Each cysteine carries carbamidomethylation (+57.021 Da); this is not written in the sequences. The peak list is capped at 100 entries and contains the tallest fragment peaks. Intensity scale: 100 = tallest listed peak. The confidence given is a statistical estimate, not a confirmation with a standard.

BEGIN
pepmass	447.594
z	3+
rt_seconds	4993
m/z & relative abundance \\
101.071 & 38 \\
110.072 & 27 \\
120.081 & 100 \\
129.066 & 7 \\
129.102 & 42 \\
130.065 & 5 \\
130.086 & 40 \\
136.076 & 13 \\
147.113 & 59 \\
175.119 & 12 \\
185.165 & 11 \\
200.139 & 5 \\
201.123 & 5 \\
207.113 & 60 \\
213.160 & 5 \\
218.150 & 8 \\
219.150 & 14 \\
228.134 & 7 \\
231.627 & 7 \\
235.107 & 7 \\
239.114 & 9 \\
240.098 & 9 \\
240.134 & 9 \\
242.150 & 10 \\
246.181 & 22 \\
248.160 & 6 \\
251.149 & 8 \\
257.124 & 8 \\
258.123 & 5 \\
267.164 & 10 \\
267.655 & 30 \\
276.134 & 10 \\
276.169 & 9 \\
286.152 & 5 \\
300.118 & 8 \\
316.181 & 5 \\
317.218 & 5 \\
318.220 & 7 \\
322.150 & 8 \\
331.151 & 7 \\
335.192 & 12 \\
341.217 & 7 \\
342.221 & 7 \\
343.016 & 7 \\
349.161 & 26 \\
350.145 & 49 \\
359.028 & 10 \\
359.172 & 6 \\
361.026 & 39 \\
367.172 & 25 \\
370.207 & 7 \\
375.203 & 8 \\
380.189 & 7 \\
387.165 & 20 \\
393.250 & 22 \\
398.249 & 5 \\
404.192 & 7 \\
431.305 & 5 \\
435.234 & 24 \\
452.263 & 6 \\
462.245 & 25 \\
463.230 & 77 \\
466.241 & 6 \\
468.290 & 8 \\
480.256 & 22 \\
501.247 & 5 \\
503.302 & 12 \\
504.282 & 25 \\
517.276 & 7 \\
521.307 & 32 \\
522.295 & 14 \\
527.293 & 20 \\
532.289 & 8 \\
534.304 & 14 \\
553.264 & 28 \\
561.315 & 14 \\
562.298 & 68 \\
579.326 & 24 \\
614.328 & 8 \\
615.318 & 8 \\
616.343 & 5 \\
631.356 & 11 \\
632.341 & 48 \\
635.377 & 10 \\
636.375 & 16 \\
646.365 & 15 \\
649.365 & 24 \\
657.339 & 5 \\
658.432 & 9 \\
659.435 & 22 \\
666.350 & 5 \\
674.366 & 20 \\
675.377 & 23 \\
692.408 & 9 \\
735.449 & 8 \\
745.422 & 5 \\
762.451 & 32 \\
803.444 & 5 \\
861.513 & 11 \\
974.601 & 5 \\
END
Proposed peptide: QTHLVLQQFVK
Match confidence: confident, 99%
Molecular formula: C62H101N17O16
Calculated mass: 1339.7612 Da
Share of listed intensity explained: 60%
Backbone bonds with an ion: 8 of 10
Source protein: Cytochrome P450 2J5 (Cyp2j5, O54749)
Protein's organism: Mus musculus
Precursor neutral mass: 1339.760 Da
Residues the ladder does not order: Q1-H3
Peaks accounted for: [(101.07, "a1"), (110.07, "immonium H"), (120.08, "immonium F"), (129.10, "y1-18"), (130.09, "y1-17"), (147.11, "y1"), (185.17, "LV-28 internal"), (213.16, "LV internal"), (231.63, "b4-18^2+"), (239.11, "TH internal"), (242.15, "LQ internal"), (246.18, "y2"), (251.15, "HL internal"), (257.12, "QQ internal"), (276.13, "QF internal"), (341.22, "VLQ internal"), (349.16, "b3-18"), (350.15, "b3-17"), (367.17, "b3"), (370.21, "LQQ internal"), (375.20, "QFV internal"), (393.25, "y3"), (404.19, "QQF internal"), (452.26, "a4"), (462.25, "b4-18"), (463.23, "b4-17"), (480.26, "b4"), (504.28, "y4-17"), (517.28, "LQQF internal"), (521.31, "y4"), (561.32, "b5-18"), (562.30, "b5-17"), (579.33, "b5"), (632.34, "y5-17"), (649.37, "y5"), (675.38, "b6-17"), (692.41, "b6"), (745.42, "y6-17"), (762.45, "y6"), (803.44, "b7-17"), (861.51, "y7"), (974.60, "y8")]

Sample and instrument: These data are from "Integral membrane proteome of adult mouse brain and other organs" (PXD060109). Material from Mus musculus was analysed. Experimental condition: genotype: wild type; material: kidney; extract: integral membrane fraction (carbonate-extracted); time: adult. The proteins underwent trypsin digestion.